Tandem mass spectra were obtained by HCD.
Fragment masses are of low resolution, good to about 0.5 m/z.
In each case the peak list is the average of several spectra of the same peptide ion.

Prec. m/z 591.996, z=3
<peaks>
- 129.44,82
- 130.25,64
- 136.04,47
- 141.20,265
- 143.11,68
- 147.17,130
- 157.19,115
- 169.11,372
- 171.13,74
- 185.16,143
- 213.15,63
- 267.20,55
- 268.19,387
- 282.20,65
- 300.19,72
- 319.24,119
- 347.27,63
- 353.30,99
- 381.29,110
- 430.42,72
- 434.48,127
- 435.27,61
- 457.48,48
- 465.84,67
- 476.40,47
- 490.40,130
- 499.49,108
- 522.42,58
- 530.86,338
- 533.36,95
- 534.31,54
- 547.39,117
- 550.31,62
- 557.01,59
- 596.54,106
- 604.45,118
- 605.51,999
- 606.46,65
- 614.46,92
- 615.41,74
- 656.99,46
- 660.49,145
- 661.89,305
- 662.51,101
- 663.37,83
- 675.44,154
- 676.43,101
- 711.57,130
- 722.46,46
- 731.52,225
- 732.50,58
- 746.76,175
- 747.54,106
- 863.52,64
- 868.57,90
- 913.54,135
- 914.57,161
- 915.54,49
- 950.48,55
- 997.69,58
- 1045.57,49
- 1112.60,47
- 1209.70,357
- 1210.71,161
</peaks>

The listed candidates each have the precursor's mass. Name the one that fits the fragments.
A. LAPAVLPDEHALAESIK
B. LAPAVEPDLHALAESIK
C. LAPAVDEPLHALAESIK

Candidate A, LAPAVLPDEHALAESIK. Count of matched b and y ions: 24 for A, 17 for B and 18 for C.

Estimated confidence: confident
Annotation: 147.17: y1, 157.19: a2, 185.16: b2, 282.20: b3, 347.27: y3, 353.30: b4, 476.40: y4, 490.40: y9-H2O++, 499.49: y9++, 522.42: b10++, 530.86: y15+++, 547.39: y5, 557.01: y10++, 596.54: y11-H2O++, 605.51: y11++, 614.46: b12++, 660.49: y6, 661.89: y12++, 662.51: b7, 711.57: y13++, 731.52: y7, 732.50: y7 iso1, 868.57: y8, 997.69: y9, 1112.60: y10, 1209.70: y11, 1210.71: y11 iso1